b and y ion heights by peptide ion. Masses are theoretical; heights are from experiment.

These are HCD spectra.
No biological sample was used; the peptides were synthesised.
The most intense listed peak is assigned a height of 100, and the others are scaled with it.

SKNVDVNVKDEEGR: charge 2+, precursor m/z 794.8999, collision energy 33
(175.119, 6.6) (y1+)
(216.134, 44.5) (b2+)
(232.140, 28.9) (y2+)
(330.177, 33.7) (b3+)
(361.183, 16.1) (y3+)
(429.246, 19.4) (b4+)
(473.733, 2.8) (y8++)
(490.226, 40.6) (y4+)
(523.267, 5.8) (y9++)
(544.273, 27.1) (b5+)
(580.781, 12.7) (y10++)
(605.253, 25.2) (y5+)
(630.315, 12.1) (y11++)
(643.341, 13.5) (b6+)
(679.333, 4.4) (b12++)
(687.336, 69.4) (y12++)
(733.348, 40.6) (y6+)
(751.384, 14.9) (y13++)
(757.384, 11.0) (b7+)
(832.416, 20.6) (y7+)
(856.452, 9.1) (b8+)
(946.459, 76.5) (y8+)
(984.547, 2.8) (b9+)
(1045.527, 59.6) (y9+)
(1099.574, 7.4) (b10+)
(1160.554, 100.0) (y10+)
(1228.617, 4.4) (b11+)
(1259.623, 44.5) (y11+)
(1357.659, 11.8) (b12+)
(1373.666, 40.5) (y12+)

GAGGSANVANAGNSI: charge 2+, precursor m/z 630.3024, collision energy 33
(129.066, 19.6) (b2+)
(132.102, 38.8) (y1+)
(186.087, 34.9) (b3+)
(219.134, 100.0) (y2+)
(243.109, 31.0) (b4+)
(330.141, 34.6) (b5+)
(333.177, 10.0) (y3+)
(390.198, 4.6) (y4+)
(401.178, 7.5) (b6+)
(461.235, 11.3) (y5+)
(515.221, 34.8) (b7+)
(575.278, 7.8) (y6+)
(614.289, 41.3) (b8+)
(646.315, 12.1) (y7+)
(685.326, 13.7) (b9+)
(799.369, 15.2) (b10+)
(870.406, 9.9) (b11+)
(927.428, 8.6) (b12+)
(1041.471, 5.9) (b13+)

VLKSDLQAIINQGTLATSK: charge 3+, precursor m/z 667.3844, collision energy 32
(147.113, 21.4) (y1+)
(213.160, 13.8) (b2+)
(234.145, 19.4) (y2+)
(335.193, 20.9) (y3+)
(392.732, 31.7) (b7++)
(406.230, 24.5) (y4+)
(428.250, 29.5) (b8++)
(460.246, 8.1) (y9++)
(519.314, 11.9) (y5+)
(620.361, 20.1) (y6+)
(656.398, 15.3) (b6+)
(677.383, 72.7) (y7+)
(784.456, 16.5) (b7+)
(805.441, 25.7) (y8+)
(855.493, 100.0) (b8+)
(919.484, 79.2) (y9+)
(968.578, 37.7) (b9+)
(1032.568, 44.5) (y10+)

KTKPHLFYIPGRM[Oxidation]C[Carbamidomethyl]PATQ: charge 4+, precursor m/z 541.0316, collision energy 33
(147.076, 100.0) (y1+)
(198.124, 0.8) (b5+++)
(230.150, 4.0) (b2+)
(248.124, 32.0) (y2+)
(296.682, 1.9) (b5++)
(353.224, 7.8) (b6++)
(358.245, 1.8) (b3+)
(416.214, 1.7) (y4+)
(426.758, 11.9) (b7++)
(428.248, 2.5) (b11+++)
(508.290, 41.5) (b8++)
(529.294, 1.4) (b13+++)
(564.832, 39.2) (b9++)
(582.637, 27.2) (b14+++)
(592.357, 4.7) (b5+)
(638.667, 3.7) (b16+++)
(672.350, 2.6) (b17+++)
(705.441, 3.9) (b6+)
(852.509, 1.4) (b7+)
(873.453, 5.2) (b14++)
(957.497, 4.2) (b16++)
(1128.656, 4.6) (b9+)

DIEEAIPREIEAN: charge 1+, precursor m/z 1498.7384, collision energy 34
(204.098, 1.9) (y2+)
(229.118, 13.9) (b2+)
(358.161, 19.8) (b3+)
(487.203, 54.0) (b4+)
(558.241, 100.0) (b5+)
(575.267, 2.1) (y5+)
(671.325, 17.3) (b6+)
(731.368, 2.6) (y6+)
(768.377, 4.8) (b7+)
(828.421, 82.2) (y7+)
(924.479, 34.8) (b8+)
(941.505, 14.3) (y8+)
(1012.542, 90.6) (y9+)
(1053.521, 16.4) (b9+)
(1141.585, 51.5) (y10+)
(1166.605, 8.9) (b10+)
(1270.627, 4.7) (y11+)
(1295.648, 57.3) (b11+)
(1366.685, 58.1) (b12+)
(1383.711, 88.6) (y12+)

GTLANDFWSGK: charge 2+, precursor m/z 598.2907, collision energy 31
(147.113, 8.7) (y1+)
(159.076, 11.9) (b2+)
(204.134, 13.5) (y2+)
(272.160, 10.6) (b3+)
(291.166, 37.7) (y3+)
(343.198, 5.9) (b4+)
(477.246, 24.4) (y4+)
(519.256, 5.6) (y9++)
(624.314, 22.1) (y5+)
(739.341, 24.2) (y6+)
(853.384, 72.1) (y7+)
(924.421, 100.0) (y8+)
(1037.505, 25.9) (y9+)

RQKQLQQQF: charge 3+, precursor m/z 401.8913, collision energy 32
(166.086, 100.0) (y1+)
(271.164, 31.5) (b4++)
(285.167, 44.2) (b2+)
(327.706, 56.7) (b5++)
(391.735, 41.1) (b6++)
(413.262, 39.8) (b3+)
(455.764, 38.8) (b7++)
(541.320, 40.8) (b4+)
(654.405, 16.2) (b5+)

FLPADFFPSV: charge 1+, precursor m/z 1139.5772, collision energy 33
(118.086, 0.5) (y1+)
(205.118, 13.1) (y2+)
(261.160, 16.2) (b2+)
(302.171, 100.0) (y3+)
(358.213, 6.1) (b3+)
(429.250, 3.9) (b4+)
(449.239, 40.9) (y4+)
(544.277, 11.5) (b5+)
(691.345, 17.4) (b6+)
(838.413, 3.5) (b7+)
(879.425, 5.7) (y8+)

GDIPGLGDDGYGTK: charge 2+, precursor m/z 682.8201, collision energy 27
(147.113, 0.5) (y1+)
(173.056, 0.5) (b2+)
(248.160, 0.3) (y2+)
(286.140, 2.8) (b3+)
(305.182, 1.1) (y3+)
(383.193, 0.7) (b4+)
(440.214, 2.8) (b5+)
(463.217, 0.3) (y9++)
(468.245, 0.2) (y4+)
(491.727, 0.1) (y10++)
(525.267, 2.3) (y5+)
(540.254, 100.0) (y11++)
(553.298, 1.2) (b6+)
(596.796, 4.0) (y12++)
(610.320, 0.1) (b7+)
(640.294, 2.2) (y6+)
(755.321, 1.5) (y7+)
(812.342, 10.9) (y8+)
(925.426, 2.7) (y9+)
(982.448, 7.6) (y10+)
(1060.458, 0.1) (b11+)
(1079.500, 19.8) (y11+)

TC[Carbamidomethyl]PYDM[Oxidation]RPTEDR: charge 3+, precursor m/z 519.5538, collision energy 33
(175.119, 22.5) (y1+)
(262.086, 25.1) (b2+)
(290.146, 14.2) (y2+)
(387.199, 2.5) (y6++)
(460.716, 25.6) (y7++)
(518.230, 5.6) (y8++)
(569.736, 6.4) (b9++)
(599.761, 12.6) (y9++)
(617.289, 34.8) (y5+)
(648.288, 100.0) (y10++)